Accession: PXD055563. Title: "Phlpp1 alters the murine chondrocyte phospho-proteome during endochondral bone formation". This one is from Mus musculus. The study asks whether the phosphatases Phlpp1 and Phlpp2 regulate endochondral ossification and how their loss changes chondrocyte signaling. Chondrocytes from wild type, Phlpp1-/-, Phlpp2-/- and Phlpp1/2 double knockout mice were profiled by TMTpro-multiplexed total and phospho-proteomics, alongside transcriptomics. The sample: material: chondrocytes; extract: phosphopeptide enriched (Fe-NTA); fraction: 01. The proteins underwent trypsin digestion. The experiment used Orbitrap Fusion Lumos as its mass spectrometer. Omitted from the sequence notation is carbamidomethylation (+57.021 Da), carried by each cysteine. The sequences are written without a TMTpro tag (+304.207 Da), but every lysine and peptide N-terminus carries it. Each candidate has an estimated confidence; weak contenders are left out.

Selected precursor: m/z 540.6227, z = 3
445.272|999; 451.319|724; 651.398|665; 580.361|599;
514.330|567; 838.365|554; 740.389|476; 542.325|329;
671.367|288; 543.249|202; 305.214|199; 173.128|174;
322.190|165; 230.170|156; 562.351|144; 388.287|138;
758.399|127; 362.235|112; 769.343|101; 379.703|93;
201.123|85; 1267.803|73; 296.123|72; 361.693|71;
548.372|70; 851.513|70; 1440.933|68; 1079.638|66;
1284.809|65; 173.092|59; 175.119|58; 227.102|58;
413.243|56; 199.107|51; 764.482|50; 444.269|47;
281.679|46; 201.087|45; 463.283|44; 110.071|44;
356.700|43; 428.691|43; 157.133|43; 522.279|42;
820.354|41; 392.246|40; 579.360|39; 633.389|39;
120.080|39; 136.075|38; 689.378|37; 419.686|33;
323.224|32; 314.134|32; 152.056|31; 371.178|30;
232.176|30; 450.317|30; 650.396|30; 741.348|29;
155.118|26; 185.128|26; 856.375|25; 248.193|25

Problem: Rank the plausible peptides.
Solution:
#1 GT(+79.97)PESLAEK, probability 99%

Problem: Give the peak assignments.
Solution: b2-H3PO4 at 445.272 | y1 at 451.319 | y3 at 651.398 | y2 at 580.361 | b5-H2O at 838.365 | b3-H3PO4 at 542.325 | b4-H3PO4 at 671.367 | b2 at 543.249 | whole tag at 305.214 | SL-CO internal at 173.128 | y2-H2O at 562.351 | b5-H3PO4 at 758.399 | b1 at 362.235 | b4 at 769.343 | SL internal at 201.123 | PES-H2O internal at 296.123 | y5 at 851.513 | AE-CO internal at 173.092 | PE internal at 227.102 | PE-CO internal at 199.107 | y4 at 764.482 | y2-H2O²⁺ at 281.679 | AE internal at 201.087 | LA-CO internal at 157.133 | y3-H2O at 633.389 | PES internal at 314.134 | a4 at 741.348 | LA internal at 185.128 | b5 at 856.375